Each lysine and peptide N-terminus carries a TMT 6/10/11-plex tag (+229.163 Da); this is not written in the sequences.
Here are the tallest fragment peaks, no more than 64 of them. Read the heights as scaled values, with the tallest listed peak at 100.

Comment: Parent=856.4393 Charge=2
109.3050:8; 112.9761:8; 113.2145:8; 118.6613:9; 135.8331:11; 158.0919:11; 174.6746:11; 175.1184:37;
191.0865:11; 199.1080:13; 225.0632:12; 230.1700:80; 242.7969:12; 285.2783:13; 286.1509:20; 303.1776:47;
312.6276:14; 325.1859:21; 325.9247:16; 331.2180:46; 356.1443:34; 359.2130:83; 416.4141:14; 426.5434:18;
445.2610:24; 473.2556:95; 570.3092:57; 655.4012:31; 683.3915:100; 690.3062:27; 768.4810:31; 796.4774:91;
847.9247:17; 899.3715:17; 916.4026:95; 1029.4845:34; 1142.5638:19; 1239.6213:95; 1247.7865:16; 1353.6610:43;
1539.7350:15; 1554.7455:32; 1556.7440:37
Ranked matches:
1. ENPLLPEEEEQR, very strong, 99%
PTMs: only the fixed ones; Chemical formula: C70[13C]4H119N18[15N]O27; Share of listed intensity explained: 81%; Backbone bonds with an ion: 8 of 11; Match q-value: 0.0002; Precursor neutral mass: 1710.864 Da
Explained peaks:
683.3915: b4+
1239.6213: y10+
916.4026: y7+
473.2556: b2+
796.4774: b5+
359.2130: b1+
230.1700: tag ion
570.3092: b3+
303.1776: y2+
331.2180: a1+
1353.6610: y11+
175.1184: y1+
1029.4845: y8+
356.1443: PEE internal
655.4012: a4+
768.4810: a5+
690.3062: y5+
445.2610: a2+
325.1859: NPL internal
286.1509: y2-NH3+
1142.5638: y9+
847.9247: p-NH3++
899.3715: y7-NH3+
158.0919: y1-NH3+

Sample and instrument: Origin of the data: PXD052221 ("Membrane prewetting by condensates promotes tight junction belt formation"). The sample was taken from Canis lupus familiaris. The proteins underwent trypsin digestion. Mass spectrometer: Orbitrap Fusion Lumos.